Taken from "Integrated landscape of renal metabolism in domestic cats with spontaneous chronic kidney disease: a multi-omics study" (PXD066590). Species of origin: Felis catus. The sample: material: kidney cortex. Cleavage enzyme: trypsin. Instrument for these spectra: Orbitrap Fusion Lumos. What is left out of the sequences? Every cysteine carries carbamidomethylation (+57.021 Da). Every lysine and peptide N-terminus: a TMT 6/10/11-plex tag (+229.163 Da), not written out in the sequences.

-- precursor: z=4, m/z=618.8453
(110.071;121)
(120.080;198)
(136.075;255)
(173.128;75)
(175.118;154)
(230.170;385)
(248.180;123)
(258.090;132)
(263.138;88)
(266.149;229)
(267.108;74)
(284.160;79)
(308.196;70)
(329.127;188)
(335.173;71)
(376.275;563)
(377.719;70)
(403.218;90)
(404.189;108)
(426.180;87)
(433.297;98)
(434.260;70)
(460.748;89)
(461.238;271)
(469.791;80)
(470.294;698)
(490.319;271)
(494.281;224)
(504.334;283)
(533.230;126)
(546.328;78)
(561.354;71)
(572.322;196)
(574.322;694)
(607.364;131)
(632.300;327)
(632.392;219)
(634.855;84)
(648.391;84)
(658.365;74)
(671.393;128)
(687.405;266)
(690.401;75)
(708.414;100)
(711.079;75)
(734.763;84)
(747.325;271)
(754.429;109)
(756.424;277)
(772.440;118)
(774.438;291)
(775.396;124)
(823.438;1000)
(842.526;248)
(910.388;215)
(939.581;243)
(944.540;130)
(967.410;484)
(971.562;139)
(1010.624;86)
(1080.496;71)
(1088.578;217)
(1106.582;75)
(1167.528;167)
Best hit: TYITDPVSVPCAPPLQQK
Posterior probability: 99%
Modifications: only the fixed ones; Chemical formula: C106[13C]8H184N24[15N]2O32S; Matched intensity: 44%; Cleavages seen: 11 of 17; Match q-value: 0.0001; Protein: LIM zinc-binding domain-containing protein (LPP, A0ABI8AAJ6); Residues: 379-396
Interpreted peaks:
(110.071;121) "?"
(120.080;198) "?"
(136.075;255) "immonium Y"
(173.128;75) "?"
(175.118;154) "?"
(230.170;385) "intact tag"
(248.180;123) "?"
(258.090;132) "?"
(263.138;88) "?"
(266.149;229) "int. APP"
(267.108;74) "?"
(284.160;79) "int. PVS"
(308.196;70) "int. PPL"
(329.127;188) "int. PCA"
(335.173;71) "?"
(376.275;563) "y1"
(377.719;70) "?"
(403.218;90) "?"
(404.189;108) "?"
(426.180;87) "int. PCAP"
(433.297;98) "?"
(434.260;70) "?"
(460.748;89) "?"
(461.238;271) "?"
(469.791;80) "?"
(470.294;698) "y6 2+"
(490.319;271) "?"
(494.281;224) "b2"
(504.334;283) "y2"
(533.230;126) "?"
(546.328;78) "?"
(561.354;71) "?"
(572.322;196) "?"
(574.322;694) "?"
(607.364;131) "b3"
(632.300;327) "?"
(632.392;219) "y3"
(634.855;84) "?"
(648.391;84) "?"
(658.365;74) "?"
(671.393;128) "?"
(687.405;266) "?"
(690.401;75) "b4-H2O"
(708.414;100) "b4"
(711.079;75) "?"
(734.763;84) "?"
(747.325;271) "?"
(754.429;109) "?"
(756.424;277) "?"
(772.440;118) "?"
(774.438;291) "?"
(775.396;124) "?"
(823.438;1000) "b5"
(842.526;248) "y5"
(910.388;215) "?"
(939.581;243) "y6"
(944.540;130) "?"
(967.410;484) "?"
(971.562;139) "?"
(1010.624;86) "y7"
(1080.496;71) "?"
(1088.578;217) "b8-H2O"
(1106.582;75) "b8"
(1167.528;167) "?"